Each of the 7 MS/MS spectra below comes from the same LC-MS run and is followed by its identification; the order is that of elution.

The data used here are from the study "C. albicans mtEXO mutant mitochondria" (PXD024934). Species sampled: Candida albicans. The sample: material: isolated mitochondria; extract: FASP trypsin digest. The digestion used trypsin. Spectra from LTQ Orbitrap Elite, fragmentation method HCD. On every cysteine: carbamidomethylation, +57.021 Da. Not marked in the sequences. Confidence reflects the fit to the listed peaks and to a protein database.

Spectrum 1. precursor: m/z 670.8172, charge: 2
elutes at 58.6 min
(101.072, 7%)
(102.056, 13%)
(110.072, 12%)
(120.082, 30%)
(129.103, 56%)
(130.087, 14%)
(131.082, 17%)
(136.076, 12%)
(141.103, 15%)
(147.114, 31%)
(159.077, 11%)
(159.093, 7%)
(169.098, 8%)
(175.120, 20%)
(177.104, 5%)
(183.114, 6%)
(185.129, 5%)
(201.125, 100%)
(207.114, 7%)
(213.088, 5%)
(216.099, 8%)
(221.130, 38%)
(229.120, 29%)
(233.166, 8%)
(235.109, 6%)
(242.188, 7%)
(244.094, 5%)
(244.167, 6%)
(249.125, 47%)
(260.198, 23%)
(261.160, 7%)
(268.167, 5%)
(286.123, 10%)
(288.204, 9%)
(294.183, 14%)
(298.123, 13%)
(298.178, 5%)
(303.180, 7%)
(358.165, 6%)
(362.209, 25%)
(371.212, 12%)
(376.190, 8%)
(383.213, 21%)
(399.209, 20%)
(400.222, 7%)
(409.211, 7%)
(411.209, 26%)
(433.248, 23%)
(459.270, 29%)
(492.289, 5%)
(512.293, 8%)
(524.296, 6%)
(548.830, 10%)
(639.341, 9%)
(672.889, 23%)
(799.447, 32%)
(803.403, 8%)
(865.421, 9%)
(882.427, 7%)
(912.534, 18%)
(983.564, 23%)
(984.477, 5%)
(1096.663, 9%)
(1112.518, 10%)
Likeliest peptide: DLETNESYEIK
Reliability: 99%
Modified residues: none
Bonds covered: 6 of 10
Protein's organism: Candida albicans
Order not shown by the fragments: D1-L2, N5-E6, S7-E9
Peak assignments: 147.114: y1 | 260.198: y2 | 639.341: y5 | 882.427: y7 | 1112.518: y9 | 229.120: b2 | 358.165: b3 | 129.103: y1-H2O | 130.087: y1-NH3 | 242.188: y2-H2O | 201.125: a2 | 102.056: immonium E | 136.076: immonium Y

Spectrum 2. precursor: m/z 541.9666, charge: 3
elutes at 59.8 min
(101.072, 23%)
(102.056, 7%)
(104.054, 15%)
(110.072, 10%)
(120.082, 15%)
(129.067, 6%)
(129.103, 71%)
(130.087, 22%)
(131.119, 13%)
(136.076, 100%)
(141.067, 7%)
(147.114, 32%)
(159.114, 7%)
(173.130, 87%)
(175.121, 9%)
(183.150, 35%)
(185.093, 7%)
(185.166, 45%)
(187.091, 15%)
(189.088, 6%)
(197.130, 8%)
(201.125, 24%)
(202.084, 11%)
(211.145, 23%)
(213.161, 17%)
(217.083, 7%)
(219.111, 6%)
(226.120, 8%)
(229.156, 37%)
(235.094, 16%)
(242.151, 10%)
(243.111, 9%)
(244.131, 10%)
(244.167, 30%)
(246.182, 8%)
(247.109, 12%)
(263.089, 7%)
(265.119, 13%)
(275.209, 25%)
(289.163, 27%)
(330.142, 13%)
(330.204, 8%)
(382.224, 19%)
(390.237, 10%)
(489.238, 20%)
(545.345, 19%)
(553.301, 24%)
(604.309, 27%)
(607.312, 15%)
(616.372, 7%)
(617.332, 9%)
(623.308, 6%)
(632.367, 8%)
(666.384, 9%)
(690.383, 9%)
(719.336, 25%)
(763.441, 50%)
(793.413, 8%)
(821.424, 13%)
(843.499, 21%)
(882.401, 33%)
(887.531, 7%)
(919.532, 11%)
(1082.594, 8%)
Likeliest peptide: VLSNQYGVPIYDKK
Reliability: 99%
Modified residues: none
Bonds covered: 9 of 13
Protein's organism: Candida albicans
Order not shown by the fragments: V1-L2, S3-Q5, G7-V8
Peak assignments: 147.114: y1 | 275.209: y2 | 390.237: y3 | 553.301: y4 | 666.384: y5 | 763.441: y6 | 382.224: y6++ | 919.532: y8 | 1082.594: y9 | 213.161: b2 | 129.103: y1-H2O | 130.087: y1-NH3 | 185.166: a2 | 330.142: internal SNQ | 489.238: internal PIYD | 617.332: internal PIYDK | 101.072: immonium Q | 136.076: immonium Y

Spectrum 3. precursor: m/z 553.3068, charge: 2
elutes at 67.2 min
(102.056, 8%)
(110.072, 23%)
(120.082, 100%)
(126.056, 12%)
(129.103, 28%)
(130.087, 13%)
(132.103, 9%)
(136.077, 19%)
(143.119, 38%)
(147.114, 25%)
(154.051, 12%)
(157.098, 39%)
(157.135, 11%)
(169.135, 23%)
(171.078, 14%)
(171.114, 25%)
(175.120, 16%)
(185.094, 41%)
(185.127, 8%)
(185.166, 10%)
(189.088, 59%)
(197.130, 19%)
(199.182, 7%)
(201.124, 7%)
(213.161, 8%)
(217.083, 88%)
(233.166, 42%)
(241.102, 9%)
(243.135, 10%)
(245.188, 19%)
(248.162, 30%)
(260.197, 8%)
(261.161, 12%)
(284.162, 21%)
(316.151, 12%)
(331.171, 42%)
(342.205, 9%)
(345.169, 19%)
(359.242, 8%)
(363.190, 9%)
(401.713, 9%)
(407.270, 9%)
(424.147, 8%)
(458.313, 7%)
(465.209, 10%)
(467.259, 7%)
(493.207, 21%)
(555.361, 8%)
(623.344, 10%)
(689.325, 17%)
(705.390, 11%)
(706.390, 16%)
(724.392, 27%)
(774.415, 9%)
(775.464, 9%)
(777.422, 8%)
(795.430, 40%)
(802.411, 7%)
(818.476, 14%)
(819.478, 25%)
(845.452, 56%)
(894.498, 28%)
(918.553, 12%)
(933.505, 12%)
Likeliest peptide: FLGSNEVAIR
Reliability: 90%
Modified residues: none
Bonds covered: 4 of 9
Protein's organism: Candida albicans
Order not shown by the fragments: F1-L2, G3-E6, A8-I9
Peak assignments: 175.120: y1 | 359.242: y3 | 458.313: y4 | 845.452: y8 | 261.161: b2 | 233.166: a2 | 102.056: immonium E | 120.082: immonium F

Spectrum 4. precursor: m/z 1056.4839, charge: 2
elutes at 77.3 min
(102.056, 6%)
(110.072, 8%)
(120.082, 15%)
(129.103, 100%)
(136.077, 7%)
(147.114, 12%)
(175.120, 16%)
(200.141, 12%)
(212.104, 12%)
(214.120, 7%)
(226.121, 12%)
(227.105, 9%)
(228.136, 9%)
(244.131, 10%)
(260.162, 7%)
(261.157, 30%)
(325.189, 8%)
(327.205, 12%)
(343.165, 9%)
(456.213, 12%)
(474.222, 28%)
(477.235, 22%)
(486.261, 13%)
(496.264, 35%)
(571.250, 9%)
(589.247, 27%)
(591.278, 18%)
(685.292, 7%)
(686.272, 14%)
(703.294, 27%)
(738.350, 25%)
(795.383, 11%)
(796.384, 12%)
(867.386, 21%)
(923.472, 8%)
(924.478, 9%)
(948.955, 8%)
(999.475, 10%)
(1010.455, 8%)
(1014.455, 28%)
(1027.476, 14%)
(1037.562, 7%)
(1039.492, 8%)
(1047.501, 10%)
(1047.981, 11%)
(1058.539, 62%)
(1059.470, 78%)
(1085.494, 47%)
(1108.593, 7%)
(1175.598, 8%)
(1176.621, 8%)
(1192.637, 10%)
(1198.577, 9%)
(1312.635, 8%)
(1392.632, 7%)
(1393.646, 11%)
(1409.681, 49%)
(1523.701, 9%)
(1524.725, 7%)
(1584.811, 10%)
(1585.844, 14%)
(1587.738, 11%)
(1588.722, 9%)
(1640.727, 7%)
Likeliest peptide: DTKEDNPNIAFEFNSENK
Reliability: 98%
Modified residues: none
Bonds covered: 13 of 17
Protein's organism: Candida albicans
Order not shown by the fragments: D1-E4, S15-E16
Peak assignments: 147.114: y1 | 261.157: y2 | 477.235: y4 | 591.278: y5 | 738.350: y6 | 867.386: y7 | 1014.455: y8 | 1085.494: y9 | 1198.577: y10 | 1312.635: y11 | 1409.681: y12 | 1523.701: y13 | 474.222: b4 | 589.247: b5 | 703.294: b6 | 1027.476: b9 | 129.103: y1-H2O | 244.131: y2-NH3 | 1392.632: y12-NH3 | 456.213: b4-H2O | 571.250: b5-H2O | 685.292: b6-H2O | 686.272: b6-NH3 | 1010.455: b9-NH3 | 999.475: a9 | 1047.981: precursor-NH3++ | 200.141: internal NI-CO | 212.104: internal NP | 228.136: internal NI | 325.189: internal PNI | 102.056: immonium E | 120.082: immonium F | 1393.646: y12-NH3 13C

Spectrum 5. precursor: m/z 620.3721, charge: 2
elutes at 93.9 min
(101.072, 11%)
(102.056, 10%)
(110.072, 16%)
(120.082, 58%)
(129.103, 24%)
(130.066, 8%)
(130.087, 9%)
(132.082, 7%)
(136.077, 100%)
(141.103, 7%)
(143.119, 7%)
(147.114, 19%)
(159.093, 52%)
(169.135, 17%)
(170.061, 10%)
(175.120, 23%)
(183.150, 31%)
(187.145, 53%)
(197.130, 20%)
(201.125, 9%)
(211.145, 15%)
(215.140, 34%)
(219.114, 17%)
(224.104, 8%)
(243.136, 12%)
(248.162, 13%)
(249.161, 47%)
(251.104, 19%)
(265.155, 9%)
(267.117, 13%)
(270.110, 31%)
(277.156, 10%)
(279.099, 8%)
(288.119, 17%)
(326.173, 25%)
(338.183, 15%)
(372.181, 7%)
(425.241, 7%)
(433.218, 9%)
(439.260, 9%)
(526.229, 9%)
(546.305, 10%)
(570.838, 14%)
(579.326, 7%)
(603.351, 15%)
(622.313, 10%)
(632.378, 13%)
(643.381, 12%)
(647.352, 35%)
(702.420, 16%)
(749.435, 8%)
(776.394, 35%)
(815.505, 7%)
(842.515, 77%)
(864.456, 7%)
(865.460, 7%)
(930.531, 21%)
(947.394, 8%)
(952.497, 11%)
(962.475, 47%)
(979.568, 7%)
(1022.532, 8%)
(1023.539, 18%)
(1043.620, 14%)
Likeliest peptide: VPLDIVGNAITK
Reliability: 90%
Modified residues: none
Bonds covered: 8 of 11
Protein's organism: Candida albicans
Order not shown by the fragments: G7-I10
Peak assignments: 147.114: y1 | 248.162: y2 | 603.351: y6 | 702.420: y7 | 815.505: y8 | 930.531: y9 | 1043.620: y10 | 570.838: y11++ | 197.130: b2 | 425.241: b4 | 129.103: y1-H2O | 130.087: y1-NH3 | 169.135: a2
Apparently also in the isolation window: YLWETLNSGR [z=2] - 175.120: y1 | 277.156: b2 | 433.218: y4 | 546.305: y5 | 647.352: y6 | 776.394: y7 | 962.475: y8

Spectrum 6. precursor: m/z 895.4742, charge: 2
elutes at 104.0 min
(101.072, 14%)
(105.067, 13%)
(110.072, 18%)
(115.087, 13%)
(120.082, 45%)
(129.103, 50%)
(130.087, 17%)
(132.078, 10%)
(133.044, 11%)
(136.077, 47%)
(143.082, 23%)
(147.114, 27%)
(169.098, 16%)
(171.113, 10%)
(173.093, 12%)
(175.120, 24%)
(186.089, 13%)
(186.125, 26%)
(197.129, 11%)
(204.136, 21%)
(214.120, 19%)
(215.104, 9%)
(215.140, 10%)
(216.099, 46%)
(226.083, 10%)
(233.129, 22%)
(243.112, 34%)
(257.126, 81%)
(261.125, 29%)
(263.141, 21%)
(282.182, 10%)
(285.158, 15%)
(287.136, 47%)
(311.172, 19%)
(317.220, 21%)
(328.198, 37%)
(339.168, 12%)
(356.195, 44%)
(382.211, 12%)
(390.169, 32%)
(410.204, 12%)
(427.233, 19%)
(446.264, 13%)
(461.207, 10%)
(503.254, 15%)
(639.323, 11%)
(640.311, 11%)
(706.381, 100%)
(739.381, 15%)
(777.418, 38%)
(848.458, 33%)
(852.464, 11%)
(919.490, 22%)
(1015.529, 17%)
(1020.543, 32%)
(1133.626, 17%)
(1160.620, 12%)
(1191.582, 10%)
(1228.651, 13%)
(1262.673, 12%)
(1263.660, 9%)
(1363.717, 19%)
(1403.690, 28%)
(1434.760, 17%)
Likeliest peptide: AANVATELTAAAPYELGK
Reliability: 99%
Modified residues: none
Bonds covered: 15 of 17
Protein's organism: Candida albicans
Order not shown by the fragments: P13-Y14
Peak assignments: 147.114: y1 | 204.136: y2 | 317.220: y3 | 446.264: y4 | 706.381: y6 | 777.418: y7 | 848.458: y8 | 919.490: y9 | 1020.543: y10 | 1133.626: y11 | 1262.673: y12 | 1363.717: y13 | 1434.760: y14 | 143.082: b2 | 257.126: b3 | 356.195: b4 | 427.233: b5 | 129.103: y1-H2O | 130.087: y1-NH3 | 186.125: y2-H2O | 339.168: b4-NH3 | 410.204: b5-NH3 | 115.087: a2 | 328.198: a4 | 169.098: internal AP | 171.113: internal VA | 173.093: internal AT | 186.089: internal AN | 197.129: internal LT-H2O | 214.120: internal NV | 215.140: internal LT | 233.129: internal PY-CO | 261.125: internal PY | 285.158: internal ANV | 311.172: internal AAAP | 390.169: internal PYE | 461.207: internal APYE | 503.254: internal PYEL | 136.077: immonium Y

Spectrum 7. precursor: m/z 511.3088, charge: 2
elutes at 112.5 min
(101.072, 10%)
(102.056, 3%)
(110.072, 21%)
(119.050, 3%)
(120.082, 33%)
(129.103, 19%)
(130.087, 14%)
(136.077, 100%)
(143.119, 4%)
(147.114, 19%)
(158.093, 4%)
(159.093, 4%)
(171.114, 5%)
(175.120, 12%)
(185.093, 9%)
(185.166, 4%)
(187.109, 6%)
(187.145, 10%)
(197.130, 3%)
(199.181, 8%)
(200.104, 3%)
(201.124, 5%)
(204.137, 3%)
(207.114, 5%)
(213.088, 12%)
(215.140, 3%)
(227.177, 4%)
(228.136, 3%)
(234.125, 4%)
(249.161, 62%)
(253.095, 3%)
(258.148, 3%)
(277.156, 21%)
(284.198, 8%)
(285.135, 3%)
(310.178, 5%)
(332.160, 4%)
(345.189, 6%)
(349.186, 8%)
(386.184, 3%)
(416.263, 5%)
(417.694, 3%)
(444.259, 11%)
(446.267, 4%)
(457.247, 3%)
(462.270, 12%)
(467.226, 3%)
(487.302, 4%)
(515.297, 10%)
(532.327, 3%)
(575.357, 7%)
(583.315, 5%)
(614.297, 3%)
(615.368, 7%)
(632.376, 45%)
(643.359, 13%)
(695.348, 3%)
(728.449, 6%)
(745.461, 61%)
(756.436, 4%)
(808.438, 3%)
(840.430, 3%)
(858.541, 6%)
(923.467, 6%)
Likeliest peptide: YLLGLLSSR
Reliability: 99%
Modified residues: none
Bonds covered: 7 of 8
Protein's organism: Candida albicans
Order not shown by the fragments: none
Peak assignments: 175.120: y1 | 349.186: y3 | 462.270: y4 | 575.357: y5 | 632.376: y6 | 745.461: y7 | 858.541: y8 | 277.156: b2 | 158.093: y1-NH3 | 332.160: y3-NH3 | 444.259: y4-H2O | 249.161: a2 | 143.119: internal LG-CO | 171.114: internal LG | 199.181: internal LL-CO | 201.124: internal LS | 227.177: internal LL | 284.198: internal LLG | 136.077: immonium Y